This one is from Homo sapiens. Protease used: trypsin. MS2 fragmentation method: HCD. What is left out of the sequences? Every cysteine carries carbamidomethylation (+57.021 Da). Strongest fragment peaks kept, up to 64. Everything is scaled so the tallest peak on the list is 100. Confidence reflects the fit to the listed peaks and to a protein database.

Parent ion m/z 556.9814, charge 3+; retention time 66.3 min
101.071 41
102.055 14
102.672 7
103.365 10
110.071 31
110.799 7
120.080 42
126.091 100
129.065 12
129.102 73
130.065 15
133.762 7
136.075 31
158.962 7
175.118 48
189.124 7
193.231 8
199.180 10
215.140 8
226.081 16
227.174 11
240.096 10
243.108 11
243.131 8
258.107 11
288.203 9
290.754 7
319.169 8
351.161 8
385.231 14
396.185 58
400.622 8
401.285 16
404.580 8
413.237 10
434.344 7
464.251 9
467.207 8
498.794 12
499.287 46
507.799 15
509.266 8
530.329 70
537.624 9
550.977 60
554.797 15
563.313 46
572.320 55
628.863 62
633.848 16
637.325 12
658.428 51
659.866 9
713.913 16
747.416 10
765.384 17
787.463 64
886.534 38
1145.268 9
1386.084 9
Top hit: QNK[Acetyl]LEQVEKELLR (0.95)
Modifications: acetylation on K3
Formula: C72H125N21O24
Mass error: +1.0 ppm
Share of listed intensity explained: 72%
Cleavages seen: 11 of 12
Protein's organism: Homo sapiens
Neutral mass: 1667.922 Da
Identified fragments: 101.071 a1; 102.055 immonium E; 126.091 immonium K(ac)-NH3; 175.118 y1; 199.180 int. LL-CO; 215.140 int. LE-CO; 226.081 b2-NH3; 227.174 int. LL; 240.096 int. EQ-H2O; 243.108 b2; 243.131 int. LE; 258.107 int. EQ; 288.203 y2; 319.169 b5-H2O^2; 385.231 y6-H2O^2; 396.185 b3-NH3; 401.285 y3; 413.237 int. K[Acetyl]LE; 498.794 y8-H2O^2; 499.287 y8-NH3^2; 507.799 y8^2; 509.266 b4-NH3; 530.329 y4; 550.977 parent-H2O^3; 563.313 y9-H2O^2; 572.320 y9^2; 628.863 y10^2; 637.325 b5-H2O; 658.428 y5; 713.913 y11^2; 765.384 b6-H2O; 787.463 y6; 886.534 y7